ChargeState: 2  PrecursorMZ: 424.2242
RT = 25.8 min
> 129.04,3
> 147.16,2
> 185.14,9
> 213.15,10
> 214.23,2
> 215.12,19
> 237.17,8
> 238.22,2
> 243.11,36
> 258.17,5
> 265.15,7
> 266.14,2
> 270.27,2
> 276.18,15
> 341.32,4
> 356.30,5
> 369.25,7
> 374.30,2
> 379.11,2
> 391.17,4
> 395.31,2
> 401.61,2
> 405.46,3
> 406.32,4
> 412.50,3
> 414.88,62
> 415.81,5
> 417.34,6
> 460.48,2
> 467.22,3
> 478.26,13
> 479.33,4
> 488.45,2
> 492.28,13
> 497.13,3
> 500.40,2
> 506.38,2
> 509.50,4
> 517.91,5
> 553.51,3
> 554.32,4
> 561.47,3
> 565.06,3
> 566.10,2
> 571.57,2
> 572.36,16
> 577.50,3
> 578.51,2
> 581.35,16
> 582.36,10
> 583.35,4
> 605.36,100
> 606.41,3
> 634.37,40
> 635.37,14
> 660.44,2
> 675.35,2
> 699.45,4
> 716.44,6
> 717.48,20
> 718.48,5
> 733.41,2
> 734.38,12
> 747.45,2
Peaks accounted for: y1 = 147.16 | a2 = 215.12 | b2 = 243.11 | y2-H2O = 258.17 | y2 = 276.18 | b3 = 356.30 | y3 = 391.17 | parent-H2O^2 = 414.88 | y4 = 492.28 | b5-H2O = 554.32 | b5 = 572.36 | y5 = 605.36 | y5+i = 606.41 | y6-H2O = 716.44 | y6 = 734.38
Ranked matches:
- IEITDEK, 0.99
Mods: none; Calculated monoisotopic mass: 846.4335 Da; Precursor mass error: +0.5 ppm; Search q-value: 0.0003; Taxon: Clostridioides difficile; Neutral mass: 846.434 Da

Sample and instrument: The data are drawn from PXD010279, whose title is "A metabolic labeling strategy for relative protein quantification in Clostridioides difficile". Sample from Clostridioides difficile 630. Recorded for this sample: strain: 630Δerm; material: cells; extract: cytosolic protein fraction; medium: brain heart infusion (BHI) complex medium; time: late exponential phase; internal standard: 15N-labelled cells grown on 15N-CDCM. The sample was digested using trypsin. How were the spectra acquired? On LTQ Orbitrap Velos, using CID. Fragment masses are of low resolution, good to about 0.5 m/z.